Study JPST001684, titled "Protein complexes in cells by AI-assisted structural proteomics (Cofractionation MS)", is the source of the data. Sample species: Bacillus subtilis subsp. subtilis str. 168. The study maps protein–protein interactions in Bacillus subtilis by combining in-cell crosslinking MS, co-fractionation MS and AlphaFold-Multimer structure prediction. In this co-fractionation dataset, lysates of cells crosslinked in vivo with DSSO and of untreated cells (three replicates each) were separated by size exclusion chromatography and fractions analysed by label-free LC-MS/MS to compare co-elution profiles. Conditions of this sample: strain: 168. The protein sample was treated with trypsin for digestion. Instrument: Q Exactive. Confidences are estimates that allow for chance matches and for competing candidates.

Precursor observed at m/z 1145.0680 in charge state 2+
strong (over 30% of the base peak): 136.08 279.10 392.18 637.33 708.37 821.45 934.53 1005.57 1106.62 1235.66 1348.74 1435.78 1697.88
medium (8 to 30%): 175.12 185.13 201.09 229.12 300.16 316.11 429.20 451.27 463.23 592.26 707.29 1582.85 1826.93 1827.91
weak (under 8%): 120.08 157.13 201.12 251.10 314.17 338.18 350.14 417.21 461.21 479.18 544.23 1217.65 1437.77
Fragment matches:
y1: 175.12
y2: 338.18
y3: 451.27
y5: 637.33
y6: 708.37
y7: 821.45
y8: 934.53
y9: 1005.57
y10: 1106.62
y11: 1235.66
y12: 1348.74
y13: 1435.78
y14: 1582.85
y15: 1697.88
y16: 1826.93
b2: 279.10
b3: 392.18
b5: 592.26
b6: 707.29
y11-H2O: 1217.65
a2: 251.10
internal LA-CO: 157.13
internal LA: 185.13
internal AE: 201.09
internal SI: 201.12
internal DL: 229.12
internal DLA: 300.16
internal LAE: 314.17
internal AED: 316.11
internal DFS: 350.14
internal DLAE: 429.20
internal EDFS: 479.18
imm. F: 120.08
imm. Y: 136.08
Match: YDLAEDFSIETAIIAGELYR
P(correct): 99%
Modified residues: none
Precursor error: +0.1 ppm
Intensity explained: 95%
Bonds covered: 17 of 19
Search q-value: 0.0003
Protein: General stress protein 16U (yceD, P80875)
Species: Bacillus subtilis
Measured neutral mass: 2288.121 Da
Order not shown by the fragments: Y1-D2, G16-E17